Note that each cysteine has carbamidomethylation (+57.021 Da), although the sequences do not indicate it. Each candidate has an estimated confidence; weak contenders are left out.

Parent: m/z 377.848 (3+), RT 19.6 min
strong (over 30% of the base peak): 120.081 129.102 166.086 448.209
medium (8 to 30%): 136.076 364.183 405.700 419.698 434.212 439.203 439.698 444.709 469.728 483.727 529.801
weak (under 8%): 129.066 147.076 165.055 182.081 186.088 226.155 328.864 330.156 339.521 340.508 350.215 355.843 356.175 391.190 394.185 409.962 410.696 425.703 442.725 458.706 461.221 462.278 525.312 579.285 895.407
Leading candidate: GGGTHRSGQGAF, 75%
Measured neutral mass: 1130.522 Da
Identified fragments: 120.081 -> Imm-F; 448.209 -> b(10)++; 166.086 -> y(1); 419.698 -> b(9)++; 483.727 -> b(11)++; 439.698 -> b(10)-NH3++; 439.203 -> b(10)-H2O++; 895.407 -> b(10); 410.696 -> b(9)-H2O++; 129.066 -> int GA; 186.088 -> int GQ

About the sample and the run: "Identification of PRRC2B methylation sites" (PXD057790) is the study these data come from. Sampled organism(s): Homo sapiens. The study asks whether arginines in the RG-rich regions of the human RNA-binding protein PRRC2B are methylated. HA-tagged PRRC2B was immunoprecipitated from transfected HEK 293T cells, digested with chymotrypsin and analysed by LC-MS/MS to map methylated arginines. Sample details: strain: HEK 293T; extract: chymotrypsin digest. enzyme=chymotrypsin. Mass spectrometer Q Exactive, fragmentation HCD.